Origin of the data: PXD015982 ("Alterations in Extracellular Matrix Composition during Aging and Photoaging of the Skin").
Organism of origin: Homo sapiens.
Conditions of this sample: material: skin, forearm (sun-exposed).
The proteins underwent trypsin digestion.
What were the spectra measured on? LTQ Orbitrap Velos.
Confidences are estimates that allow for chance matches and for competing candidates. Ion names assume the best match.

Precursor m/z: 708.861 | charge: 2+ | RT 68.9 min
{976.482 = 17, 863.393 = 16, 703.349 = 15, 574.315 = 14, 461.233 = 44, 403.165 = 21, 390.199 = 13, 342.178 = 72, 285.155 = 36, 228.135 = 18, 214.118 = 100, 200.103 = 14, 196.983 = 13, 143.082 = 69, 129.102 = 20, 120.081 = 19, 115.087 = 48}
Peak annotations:
y3 +QDK 390.199
y4 +A 461.233
y5 +L 574.315
y7 +C[Carbamidomethyl]E 863.393
y8 +L 976.482
b1 +[Carbamyl]-V 143.082
b2 +A 214.118
b3 +A 285.155
b4 +G 342.178
y1-H2O 129.102
a1 115.087
AQ internal 200.103
AGV internal 228.135
LC[Carbamidomethyl]E internal 403.165
Proposed peptide: [Carbamyl]-VAAGVLC[Carbamidomethyl]ELAQDK
How sure: 0.90
Alternatives: none found
Mods: carbamylation on the N-terminus and carbamidomethylation on C7
Chemical formula: C59H101N17O21S
Calculated mass: 1415.7079 Da
Observed mass: 1415.707 Da